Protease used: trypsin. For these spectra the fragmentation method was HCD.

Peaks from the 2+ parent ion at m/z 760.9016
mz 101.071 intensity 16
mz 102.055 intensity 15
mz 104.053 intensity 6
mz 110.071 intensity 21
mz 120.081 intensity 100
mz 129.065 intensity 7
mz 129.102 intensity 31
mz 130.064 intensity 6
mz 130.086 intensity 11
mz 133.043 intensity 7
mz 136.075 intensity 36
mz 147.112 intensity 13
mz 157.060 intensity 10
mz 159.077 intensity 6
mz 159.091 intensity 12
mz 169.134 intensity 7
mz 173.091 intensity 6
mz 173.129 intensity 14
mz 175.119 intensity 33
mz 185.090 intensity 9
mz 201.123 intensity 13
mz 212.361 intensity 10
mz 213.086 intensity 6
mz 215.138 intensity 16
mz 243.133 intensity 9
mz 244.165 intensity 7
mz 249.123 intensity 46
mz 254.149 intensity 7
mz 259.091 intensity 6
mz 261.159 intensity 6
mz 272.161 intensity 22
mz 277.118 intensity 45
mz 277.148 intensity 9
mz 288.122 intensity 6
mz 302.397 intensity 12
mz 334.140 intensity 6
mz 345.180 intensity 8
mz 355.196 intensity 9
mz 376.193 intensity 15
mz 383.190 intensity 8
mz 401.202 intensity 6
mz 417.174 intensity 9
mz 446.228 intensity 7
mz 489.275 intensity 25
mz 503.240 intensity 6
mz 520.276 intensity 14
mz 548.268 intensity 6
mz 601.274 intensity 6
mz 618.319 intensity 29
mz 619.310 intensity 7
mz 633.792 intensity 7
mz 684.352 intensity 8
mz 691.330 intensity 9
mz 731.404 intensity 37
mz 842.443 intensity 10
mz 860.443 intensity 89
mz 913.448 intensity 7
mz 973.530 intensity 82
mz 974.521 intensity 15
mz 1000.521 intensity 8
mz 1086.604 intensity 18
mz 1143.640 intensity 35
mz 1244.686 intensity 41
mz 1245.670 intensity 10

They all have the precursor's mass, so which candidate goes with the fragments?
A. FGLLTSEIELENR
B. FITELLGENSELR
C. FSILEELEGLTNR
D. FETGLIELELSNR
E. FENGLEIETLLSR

D
The matched b and y ions number 1 for A, 3 for B, 2 for C, 12 for D and 3 for E.

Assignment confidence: secure, 99%
Assignments: [(120.081, "F immonium"), (860.443, "y7"), (973.530, "y8"), (249.123, "a2"), (277.118, "b2"), (1244.686, "y11"), (731.404, "y6"), (1143.640, "y10"), (175.119, "y1"), (618.319, "y5"), (489.275, "y4"), (272.161, "internal-TGL"), (1086.604, "y9"), (215.138, "internal-IE-CO"), (102.055, "E immonium"), (376.193, "y3"), (974.521, "y8 M+1"), (173.129, "internal-LS-CO"), (520.276, "a5"), (201.123, "internal-LS"), (842.443, "y7-H2O"), (1245.670, "y11 M+1"), (243.133, "internal-IE"), (417.174, "b4-H2O"), (254.149, "internal-TGL-H2O"), (159.077, "internal-TG"), (401.202, "internal-ETGL"), (548.268, "b5"), (288.122, "internal-ETG")]